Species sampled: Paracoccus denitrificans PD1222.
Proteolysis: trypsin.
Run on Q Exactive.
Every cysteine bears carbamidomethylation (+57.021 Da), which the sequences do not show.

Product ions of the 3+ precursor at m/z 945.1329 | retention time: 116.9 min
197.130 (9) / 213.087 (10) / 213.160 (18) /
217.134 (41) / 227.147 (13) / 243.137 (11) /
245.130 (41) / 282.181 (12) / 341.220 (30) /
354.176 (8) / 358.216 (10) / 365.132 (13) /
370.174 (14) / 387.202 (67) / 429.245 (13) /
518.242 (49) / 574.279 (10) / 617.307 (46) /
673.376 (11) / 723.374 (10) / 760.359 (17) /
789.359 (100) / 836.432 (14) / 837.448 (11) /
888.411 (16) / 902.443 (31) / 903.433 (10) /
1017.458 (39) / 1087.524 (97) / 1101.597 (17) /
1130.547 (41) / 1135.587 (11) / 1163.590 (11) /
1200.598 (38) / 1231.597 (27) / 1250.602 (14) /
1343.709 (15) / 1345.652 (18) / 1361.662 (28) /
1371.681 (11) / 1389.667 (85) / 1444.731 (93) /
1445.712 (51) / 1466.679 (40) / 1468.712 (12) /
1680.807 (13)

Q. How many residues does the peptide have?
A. 25 residues.

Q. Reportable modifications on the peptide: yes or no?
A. None to report.

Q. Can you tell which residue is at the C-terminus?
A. Arginine (R).

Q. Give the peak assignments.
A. 387.202 (y3), 518.242 (y4), 617.307 (y5), 789.359 (y7), 902.443 (y8), 1087.524 (y10), 1200.598 (y11), 1444.731 (y13), 574.279 (b5), 760.359 (b6), 888.411 (b7), 1017.458 (b8), 1130.547 (b9), 1231.597 (b10), 1389.667 (b12), 370.174 (y3-NH3), 1468.712 (b13-H2O), 1361.662 (a12), 213.087 (internal PD), 217.134 (internal PF-CO), 243.137 (internal EL), 245.130 (internal PF), 358.216 (internal PFL)

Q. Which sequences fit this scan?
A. {"RSCLGWQELTGTPFLGQIGDVMPDR": 0.99}